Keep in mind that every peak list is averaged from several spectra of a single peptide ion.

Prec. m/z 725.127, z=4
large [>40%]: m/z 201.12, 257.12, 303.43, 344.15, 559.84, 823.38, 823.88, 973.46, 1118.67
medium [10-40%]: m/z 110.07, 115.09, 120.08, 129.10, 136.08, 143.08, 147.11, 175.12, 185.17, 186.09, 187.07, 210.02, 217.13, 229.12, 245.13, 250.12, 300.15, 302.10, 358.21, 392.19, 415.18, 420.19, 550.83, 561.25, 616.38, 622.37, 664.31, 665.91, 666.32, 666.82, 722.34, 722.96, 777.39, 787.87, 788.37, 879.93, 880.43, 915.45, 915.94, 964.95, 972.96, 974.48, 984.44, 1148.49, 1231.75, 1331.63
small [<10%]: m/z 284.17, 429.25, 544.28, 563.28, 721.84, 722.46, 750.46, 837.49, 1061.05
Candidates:
1. AANYPFIADDM[Oxidation]DNLVLPASLKPLQHK	99%
Elemental formula: C131H205N33O39S; Taxon: Escherichia coli; Order taken from the database: P5-F6, A8-N13, P17-L20, P22-Q24
Interpreted peaks: 110.07 H immonium | 115.09 a2 | 120.08 F immonium | 129.10 y1-H2O | 136.08 Y immonium | 143.08 b2 | 147.11 y1 | 257.12 b3 | 284.17 y2 | 300.15 int(IAD) | 302.10 int(ADD) | 358.21 int(PFI) | 392.19 a4 | 415.18 int(IADD) | 420.19 b4 | 429.25 int(PFIA) | 544.28 int(PFIAD) | 550.83 y10-H2O 2+ | 559.84 y10 2+ | 616.38 y11 2+ | 622.37 y5 | 664.31 b6 | 665.91 y12 2+ | 722.46 y13 2+ | 722.96 y13 2+ iso1 | 750.46 y6 | 777.39 b7 | 1061.05 y19 2+ | 1118.67 y10 | 1231.75 y11

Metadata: Sample: Escherichia coli. Fragmented by HCD.